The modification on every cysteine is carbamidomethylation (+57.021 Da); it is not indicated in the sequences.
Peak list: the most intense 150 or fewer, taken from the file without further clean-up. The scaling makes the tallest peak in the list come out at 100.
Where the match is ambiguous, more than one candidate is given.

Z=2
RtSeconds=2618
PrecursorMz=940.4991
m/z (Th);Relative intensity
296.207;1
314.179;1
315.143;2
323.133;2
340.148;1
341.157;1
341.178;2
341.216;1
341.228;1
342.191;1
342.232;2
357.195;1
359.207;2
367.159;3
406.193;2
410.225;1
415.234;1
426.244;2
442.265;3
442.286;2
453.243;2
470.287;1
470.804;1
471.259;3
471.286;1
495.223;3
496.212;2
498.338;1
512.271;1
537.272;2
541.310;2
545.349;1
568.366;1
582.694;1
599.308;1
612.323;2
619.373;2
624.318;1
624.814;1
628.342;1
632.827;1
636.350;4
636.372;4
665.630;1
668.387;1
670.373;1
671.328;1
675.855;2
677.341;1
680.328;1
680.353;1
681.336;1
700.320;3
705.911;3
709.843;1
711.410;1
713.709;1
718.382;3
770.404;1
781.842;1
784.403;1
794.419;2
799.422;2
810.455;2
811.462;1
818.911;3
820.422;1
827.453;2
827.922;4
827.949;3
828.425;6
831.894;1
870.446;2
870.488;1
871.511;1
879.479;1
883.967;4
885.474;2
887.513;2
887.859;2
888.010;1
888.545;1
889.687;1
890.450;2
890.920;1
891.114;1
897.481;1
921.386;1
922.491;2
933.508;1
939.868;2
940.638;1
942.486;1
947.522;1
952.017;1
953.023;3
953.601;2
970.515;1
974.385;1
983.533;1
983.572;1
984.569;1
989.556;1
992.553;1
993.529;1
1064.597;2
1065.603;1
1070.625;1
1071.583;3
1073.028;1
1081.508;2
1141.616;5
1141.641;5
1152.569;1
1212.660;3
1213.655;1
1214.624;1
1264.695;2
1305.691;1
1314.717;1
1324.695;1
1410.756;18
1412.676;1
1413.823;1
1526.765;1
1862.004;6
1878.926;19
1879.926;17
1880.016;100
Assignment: IINEPTAASLAYGFERK, high, 99%
Molecular formula: C85H134N22O26 | Theoretical neutral mass: 1878.9840 Da | Error: -0.2 ppm | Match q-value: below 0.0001 | Order taken from the database: I2-N3, P5-T6, G13-K17
Peak labels:
  341.216 b3
  415.234 y3-NH3
  453.243 b4-NH3
  636.350 y5
  770.404 y14++
  799.422 y6
  810.455 b8
  811.462 b8 isotope
  818.911 y15-NH3++
  870.446 y7
  879.479 b9-H2O
  883.967 y16++
  897.481 b9
  983.533 y8
  992.553 b10-H2O
  993.529 b10-NH3
  1141.616 y10
  1212.660 y11
  1213.655 y11 isotope
  1410.756 y13
  1880.016 precursor

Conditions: Organism of origin: Arabidopsis thaliana. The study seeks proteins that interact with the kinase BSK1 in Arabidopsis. Protease used: trypsin. The instrument in this experiment was timsTOF Pro; ions were fragmented by CID.